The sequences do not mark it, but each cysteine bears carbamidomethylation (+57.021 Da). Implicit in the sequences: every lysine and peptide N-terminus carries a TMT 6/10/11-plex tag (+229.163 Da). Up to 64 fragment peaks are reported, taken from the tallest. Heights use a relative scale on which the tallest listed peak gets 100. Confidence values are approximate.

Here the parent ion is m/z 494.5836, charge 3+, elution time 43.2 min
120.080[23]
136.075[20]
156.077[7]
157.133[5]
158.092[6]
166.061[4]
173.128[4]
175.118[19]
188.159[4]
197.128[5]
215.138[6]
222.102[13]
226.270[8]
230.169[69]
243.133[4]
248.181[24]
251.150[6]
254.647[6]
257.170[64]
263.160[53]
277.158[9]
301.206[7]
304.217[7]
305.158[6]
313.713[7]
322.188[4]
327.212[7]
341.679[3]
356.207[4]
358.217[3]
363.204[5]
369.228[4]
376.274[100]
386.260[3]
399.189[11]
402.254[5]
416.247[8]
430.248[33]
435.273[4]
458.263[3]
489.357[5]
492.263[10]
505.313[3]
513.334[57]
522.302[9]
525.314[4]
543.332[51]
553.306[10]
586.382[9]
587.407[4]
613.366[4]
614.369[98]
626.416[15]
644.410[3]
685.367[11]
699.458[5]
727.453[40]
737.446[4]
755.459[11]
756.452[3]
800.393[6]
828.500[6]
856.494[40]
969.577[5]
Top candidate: WHEDYSLFR (99%)
Modifications: only the fixed ones; Elemental formula: C67[13C]4H97N16[15N]O18; Calculated mass: 1480.7302 Da; Explained intensity: 22%; Bonds covered: 8 of 8; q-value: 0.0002; Observed mass: 1480.729 Da; Stretches of unproven order: none
Peak assignments: [(230.169, "tag ion"), (120.080, "imm F"), (136.075, "imm Y"), (175.118, "y1"), (685.367, "y5"), (399.189, "b4++"), (553.306, "b2"), (522.302, "y4"), (277.158, "b2++"), (416.247, "b1"), (800.393, "y6"), (305.158, "y2-NH3"), (158.092, "y1-NH3"), (525.314, "a2"), (322.188, "y2"), (435.273, "y3"), (341.679, "b3++")]

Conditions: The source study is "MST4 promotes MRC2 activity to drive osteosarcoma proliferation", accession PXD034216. The sample analysed here came from Homo sapiens. Sample details: strain: SaOS-2; material: osteosarcoma cells; tmt mix: MST4 overexpression and empty vector control, three replicates each. Cleaved with trypsin. MS instrument: Orbitrap Fusion | fragmentation: HCD.